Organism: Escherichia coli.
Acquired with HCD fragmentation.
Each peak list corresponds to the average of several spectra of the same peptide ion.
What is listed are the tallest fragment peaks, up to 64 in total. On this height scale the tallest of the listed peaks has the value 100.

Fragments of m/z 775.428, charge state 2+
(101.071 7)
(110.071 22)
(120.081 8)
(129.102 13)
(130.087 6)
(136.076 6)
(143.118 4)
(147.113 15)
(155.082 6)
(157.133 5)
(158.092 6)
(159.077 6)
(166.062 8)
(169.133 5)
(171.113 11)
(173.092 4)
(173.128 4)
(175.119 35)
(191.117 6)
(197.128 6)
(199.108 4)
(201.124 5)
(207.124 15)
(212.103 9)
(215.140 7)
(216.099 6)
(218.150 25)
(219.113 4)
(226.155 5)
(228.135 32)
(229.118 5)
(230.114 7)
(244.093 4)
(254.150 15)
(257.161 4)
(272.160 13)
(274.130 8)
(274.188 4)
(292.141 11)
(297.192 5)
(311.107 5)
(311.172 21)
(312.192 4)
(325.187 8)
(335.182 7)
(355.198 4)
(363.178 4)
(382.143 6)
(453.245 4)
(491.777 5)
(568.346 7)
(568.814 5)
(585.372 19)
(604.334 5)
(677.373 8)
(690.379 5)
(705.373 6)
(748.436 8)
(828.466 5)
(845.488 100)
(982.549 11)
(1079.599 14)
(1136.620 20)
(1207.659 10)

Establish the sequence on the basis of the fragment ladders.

With a charge of 2+, the precursor at m/z 775.428 amounts to 1548.841 Da as a neutral molecule.

y fragments, read from the C-terminus, starting with one water and one proton (19.018):
y1 175.119: +156.101 = R
y2 274.188: +99.069 = V
y? 585.372: +311.184 = a gap, not read here
y? 748.436: +163.064 = Y
y? 845.488: +97.052 = P
y? 982.549: +137.061 = H
y? 1079.599: +97.050 = P
y? 1136.620: +57.021 = G
y? 1207.659: +71.039 = A
Beyond the last y ion, up to the whole peptide (MH+): 342.19 = a mass that would fit R + W

Beginning at a proton (1.007), read the b ions from the N-terminus:
b2 171.113: +170.106 = a mass that would fit A + V, or G + L/I
b3 272.160: +101.047 = T
b? 705.373: +433.213 = a gap, not read here

From b 272.160, y 1207.659 and the neutral mass: 71.04 = A

So far the sequence reads [170.106 Da]TAAGPHPY[311.184 Da]VR, with masses in place of the unread parts.

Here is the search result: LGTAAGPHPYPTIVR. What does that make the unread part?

170.106 = LG (calculated 170.106)
311.184 = PTI (calculated 311.185)
Its calculated mass is 1548.841 Da, and the precursor gives 1548.841.

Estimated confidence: high
Peak identities: 175.119: y(1)+ +R, 274.188: y(2)+ +V, 585.372: y(5)+ +PTI, 748.436: y(6)+ +Y, 845.488: y(7)+ +P, 982.549: y(8)+ +H, 491.777: y(8)++, 1079.599: y(9)+ +P, 1136.620: y(10)+ +G, 568.814: y(10)++, 1207.659: y(11)+ +A, 604.334: y(11)++, 690.379: y(13)++ +TA, 171.113: b(2)+ +LG, 272.160: b(3)+ +T, 705.373: b(8)+, 158.092: y(1)-NH3+, 257.161: y(2)-NH3+, 568.346: y(5)-NH3+, 828.466: y(7)-NH3+, 254.150: b(3)-H2O+, 325.187: b(4)-H2O+, 453.245: b(6)-H2O+, 143.118: a(2)+, 677.373: a(8)+, 155.082: int(GP), 159.077: int(GT), 173.092: int(TA), 197.128: int(TI-H2O), 199.108: int(PT), 212.103: int(GTA-H2O), 215.140: int(TI), 230.114: int(GTA), 292.141: int(GPH), 312.192: int(PTI), 363.178: int(AGPH), 110.071: immonium H, 136.076: immonium Y